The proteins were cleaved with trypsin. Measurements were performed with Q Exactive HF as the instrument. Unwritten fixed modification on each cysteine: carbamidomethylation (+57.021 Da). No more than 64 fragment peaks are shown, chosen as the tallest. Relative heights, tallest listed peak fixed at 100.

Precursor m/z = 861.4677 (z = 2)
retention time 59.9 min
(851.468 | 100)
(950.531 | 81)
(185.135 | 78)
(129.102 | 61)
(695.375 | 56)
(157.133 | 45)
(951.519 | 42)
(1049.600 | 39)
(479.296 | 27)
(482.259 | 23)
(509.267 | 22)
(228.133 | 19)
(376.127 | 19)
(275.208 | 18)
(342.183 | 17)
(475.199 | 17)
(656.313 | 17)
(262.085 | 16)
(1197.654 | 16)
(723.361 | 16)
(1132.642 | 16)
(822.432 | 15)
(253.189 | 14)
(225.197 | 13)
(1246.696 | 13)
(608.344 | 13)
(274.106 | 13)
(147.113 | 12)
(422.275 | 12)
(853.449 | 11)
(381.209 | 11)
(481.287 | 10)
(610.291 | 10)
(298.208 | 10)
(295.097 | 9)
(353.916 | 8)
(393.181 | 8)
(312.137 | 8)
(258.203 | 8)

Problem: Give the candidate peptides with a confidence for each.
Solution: ALLNNM(+15.99)VVGVSEGFKK (firm, 99%)

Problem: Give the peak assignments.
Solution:
147.113  y1
275.208  y2
422.275  y3
479.296  y4
608.344  y5
695.375  y6
851.468  y8
950.531  y9
1049.600  y10
298.208  b3
129.102  y1-H2O
1132.642  y11-CH4SO
509.267  b5-NH3
656.313  b6-NH3
853.449  b8-H2O
157.133  a2
228.133  LN internal
262.085  NM(+15.99) internal
376.127  NNM(+15.99) internal
475.199  NNM(+15.99)V internal

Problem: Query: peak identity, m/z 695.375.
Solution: Ion y6 is the peak at m/z 695.375: the last 6 residues (SEGFKK), charge 1+.